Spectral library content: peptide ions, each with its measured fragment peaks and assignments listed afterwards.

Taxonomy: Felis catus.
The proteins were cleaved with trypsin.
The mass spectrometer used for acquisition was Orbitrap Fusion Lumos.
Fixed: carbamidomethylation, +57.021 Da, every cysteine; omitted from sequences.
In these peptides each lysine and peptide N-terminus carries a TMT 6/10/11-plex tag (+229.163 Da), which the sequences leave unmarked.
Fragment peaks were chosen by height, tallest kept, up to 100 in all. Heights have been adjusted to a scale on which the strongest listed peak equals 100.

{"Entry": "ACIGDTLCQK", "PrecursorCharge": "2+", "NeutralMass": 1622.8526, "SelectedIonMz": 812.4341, "ms2": [[102.217, 5.3], [104.132, 6.2], [106.252, 7.2], [106.883, 6.3], [136.665, 10.1], [143.031, 6.4], [153.410, 8.7], [174.814, 9.3], [178.236, 49.6], [184.025, 8.7], [225.344, 9.3], [230.169, 100.0, "tag ion"], [235.438, 8.7], [267.526, 9.6], [273.211, 10.8, "a1"], [301.206, 24.8, "b1"], [376.274, 18.8, "y1"], [379.883, 10.4], [380.372, 9.9], [461.236, 29.3, "b2"], [574.321, 17.3, "b3"], [664.360, 27.5, "y3"], [746.368, 49.2, "b5"], [777.446, 12.2, "y4"], [794.417, 13.3], [847.415, 20.3, "b6"], [878.495, 24.9, "y5"], [960.501, 12.5, "b7"], [1050.540, 31.2, "y7"], [1096.667, 10.3], [1394.681, 11.8], [1465.719, 14.1], [1466.715, 24.7], [1467.730, 34.6], [1469.744, 23.4]]}
Probability correct: 99%

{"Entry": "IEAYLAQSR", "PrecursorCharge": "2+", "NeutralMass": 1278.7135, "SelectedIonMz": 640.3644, "ms2": [[100.473, 3.5], [102.055, 4.0, "Imm-E"], [103.177, 3.0], [110.071, 16.3], [111.738, 3.6], [113.312, 3.6], [120.080, 13.5], [132.955, 3.7], [134.737, 4.2], [136.075, 11.1, "Imm-Y"], [141.994, 4.7], [146.113, 4.5], [175.118, 19.5, "y1"], [178.238, 22.3], [186.407, 5.2], [186.787, 4.6], [188.159, 6.5], [216.098, 6.5], [220.548, 5.2], [230.159, 5.6], [230.169, 69.6, "tag ion"], [243.109, 6.3], [248.180, 5.2], [252.696, 5.9], [272.135, 10.9], [288.203, 6.2], [315.257, 8.1, "a1"], [343.254, 14.1, "b1"], [373.182, 8.6, "y3-NH3"], [376.275, 39.9], [377.237, 13.9], [467.063, 5.6], [472.297, 6.1, "b2"], [489.358, 7.8], [490.319, 14.7], [543.333, 20.3, "b3"], [561.357, 9.8], [562.339, 14.2], [569.654, 6.4], [590.320, 14.8], [602.373, 7.2], [608.368, 29.6], [618.351, 13.3], [624.877, 12.6], [631.352, 6.2, "precursor-H2O++"], [631.848, 6.5, "precursor-NH3++"], [681.421, 11.1], [690.399, 26.2], [706.393, 18.1, "b4"], [719.366, 8.0], [789.466, 15.3], [808.431, 11.9, "y7"], [819.474, 15.3, "b5"], [890.513, 23.4, "b6"], [903.481, 16.4], [937.466, 13.6, "y8"], [1050.552, 18.4], [1105.592, 11.4, "b8"], [1106.565, 13.4], [1122.568, 9.1], [1123.588, 100.0], [1125.596, 33.5]]}
Probability correct: 99%

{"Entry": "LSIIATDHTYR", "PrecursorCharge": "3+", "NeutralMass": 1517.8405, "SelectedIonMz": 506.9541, "ms2": [[110.071, 13.9, "Imm-H"], [120.080, 2.8], [136.075, 1.7, "Imm-Y"], [158.092, 1.8, "y1-NH3"], [175.118, 11.6, "y1"], [182.092, 2.6], [215.155, 2.3], [230.170, 9.3, "tag ion"], [237.122, 2.1], [239.113, 3.2, "internal-HT"], [248.180, 2.2], [253.092, 2.0, "internal-DH"], [270.107, 1.5], [272.172, 1.8], [279.642, 5.3, "y4-H2O++"], [288.647, 15.2, "y4++"], [301.208, 1.5], [315.259, 2.6, "a1"], [321.155, 1.7, "y2-NH3"], [332.683, 1.6], [337.156, 4.1, "y5-H2O++"], [338.181, 7.2, "y2"], [343.253, 8.4, "b1"], [346.160, 3.0, "y5++"], [354.141, 1.9, "internal-TDH"], [376.275, 6.3], [387.679, 5.3, "y6-H2O++"], [392.671, 1.6], [395.204, 1.8], [396.685, 8.6, "y6++"], [400.274, 2.4], [402.291, 3.3, "a2"], [412.276, 4.3, "b2-H2O"], [414.291, 1.5], [415.758, 1.5], [422.203, 1.5, "y3-NH3"], [423.199, 3.3, "y7-H2O++"], [429.284, 1.7], [430.286, 53.0, "b2"], [432.204, 4.8, "y7++"], [439.229, 24.2, "y3"], [455.189, 1.7, "internal-TDHT"], [471.311, 1.5], [474.258, 1.6], [474.817, 19.9], [479.739, 1.6, "y8-H2O++"], [488.746, 2.3, "y8++"], [489.359, 2.0], [494.947, 2.8], [500.950, 10.6, "precursor-H2O+++"], [513.359, 3.3], [515.374, 18.2, "a3"], [525.359, 14.5, "b3-H2O"], [526.226, 3.3], [527.306, 1.5], [529.337, 1.5], [532.260, 2.6], [536.842, 2.2], [540.816, 1.9, "b8++"], [542.367, 5.6], [543.370, 100.0, "b3"], [558.276, 5.0, "y4-H2O"], [559.265, 1.9, "y4-NH3"], [572.321, 2.3], [576.288, 44.0, "y4"], [585.353, 2.4], [591.341, 2.0, "b9++"], [628.459, 2.6, "a4"], [633.373, 1.9], [634.376, 1.9], [643.359, 1.9], [644.366, 3.6], [654.885, 2.1], [655.450, 2.0], [656.393, 2.3], [656.453, 40.1, "b4"], [673.306, 3.0, "y5-H2O"], [674.290, 1.7, "y5-NH3"], [691.315, 21.8, "y5"], [691.377, 1.9], [699.496, 2.0, "a5"], [726.491, 1.6], [727.490, 15.3, "b5"], [743.442, 2.1], [745.411, 1.8], [748.336, 2.6], [755.420, 1.7], [774.352, 3.6, "y6-H2O"], [775.346, 1.6], [792.362, 32.8, "y6"], [792.492, 1.9], [794.509, 1.6], [828.536, 2.3, "b6"], [845.389, 9.8, "y7-H2O"], [846.376, 2.1, "y7-NH3"], [857.589, 1.6], [863.399, 37.6, "y7"], [925.551, 2.0, "b7-H2O"], [943.564, 12.1, "b7"], [976.481, 6.8, "y8"]]}
Probability correct: 99%